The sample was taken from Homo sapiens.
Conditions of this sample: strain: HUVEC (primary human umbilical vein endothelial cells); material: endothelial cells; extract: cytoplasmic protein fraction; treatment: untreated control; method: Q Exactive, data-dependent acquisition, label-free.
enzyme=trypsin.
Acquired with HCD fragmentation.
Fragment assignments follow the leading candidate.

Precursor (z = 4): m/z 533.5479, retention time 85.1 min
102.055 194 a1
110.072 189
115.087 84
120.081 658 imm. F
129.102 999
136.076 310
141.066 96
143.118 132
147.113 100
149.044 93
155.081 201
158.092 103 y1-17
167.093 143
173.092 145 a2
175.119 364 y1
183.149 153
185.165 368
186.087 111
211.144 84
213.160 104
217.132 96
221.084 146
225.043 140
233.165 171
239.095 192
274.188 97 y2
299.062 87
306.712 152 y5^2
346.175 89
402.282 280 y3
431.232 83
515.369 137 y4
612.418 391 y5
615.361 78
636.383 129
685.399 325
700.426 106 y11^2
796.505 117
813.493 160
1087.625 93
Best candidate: EAANAM[Oxidation]KLERFEIPIKVR
Confidence in the match: good
Modified residues: oxidation on M6
Molecular formula: C94H159N27O27S
Explained intensity: 34%
Source protein: Long-chain-fatty-acid--CoA ligase 4 (ACSL4, O60488)
Protein positions: 655-672
Taxon: Homo sapiens
Observed mass: 2130.162 Da